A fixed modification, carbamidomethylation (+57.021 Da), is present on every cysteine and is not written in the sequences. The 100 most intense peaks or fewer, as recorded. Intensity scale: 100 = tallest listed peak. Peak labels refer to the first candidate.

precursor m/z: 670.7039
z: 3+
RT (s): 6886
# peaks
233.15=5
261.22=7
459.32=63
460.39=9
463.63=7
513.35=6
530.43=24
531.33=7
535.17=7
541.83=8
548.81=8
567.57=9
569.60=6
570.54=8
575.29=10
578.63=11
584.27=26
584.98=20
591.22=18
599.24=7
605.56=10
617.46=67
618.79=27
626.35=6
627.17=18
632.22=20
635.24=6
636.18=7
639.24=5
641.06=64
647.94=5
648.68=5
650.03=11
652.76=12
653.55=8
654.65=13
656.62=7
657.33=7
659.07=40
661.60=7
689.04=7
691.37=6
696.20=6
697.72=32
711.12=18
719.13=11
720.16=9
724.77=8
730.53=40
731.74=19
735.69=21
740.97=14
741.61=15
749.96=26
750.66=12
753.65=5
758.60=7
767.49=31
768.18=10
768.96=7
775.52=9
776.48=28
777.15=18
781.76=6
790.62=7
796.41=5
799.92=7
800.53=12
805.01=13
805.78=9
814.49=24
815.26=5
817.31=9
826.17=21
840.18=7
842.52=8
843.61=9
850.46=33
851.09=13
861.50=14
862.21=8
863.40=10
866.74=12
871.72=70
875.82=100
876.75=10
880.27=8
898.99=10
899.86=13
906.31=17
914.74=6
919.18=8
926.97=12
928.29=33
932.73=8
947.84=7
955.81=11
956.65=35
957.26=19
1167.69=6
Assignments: 459.32 y4, 530.43 y5, 617.46 y6, 730.53 y7, 843.61 y8, 914.74 y9, 541.83 y11(2+), 570.54 y12(2+), 719.13 y14(2+), 775.52 y15(2+), 826.17 y16(2+), 875.82 y17(2+), 261.22 b2, 871.72 b7, 548.81 b10(2+), 1167.69 b11, 641.06 b12(2+), 697.72 b13(2+), 740.97 b14(2+), 776.48 b15(2+), 805.01 b16(2+), 861.50 b17(2+), 866.74 y17-H2O(2+), 767.49 b15-H2O(2+), 584.27 b11(2+) or y17(3+), 460.39 y4 iso1, 531.33 y5 iso1
Ranking:
  FIVTLCHGPAALLSAGINR [low, 50%]
  FIVTLCHGPAALLSAGLNR [low, 50%]
Neutral mass: 2009.090 Da

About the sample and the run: The analysed material came from Staphylococcus aureus subsp. aureus str. Newman. The peptides result from digestion with trypsin. Ions fragmented via CID. Fragment tolerance: 0.5 m/z.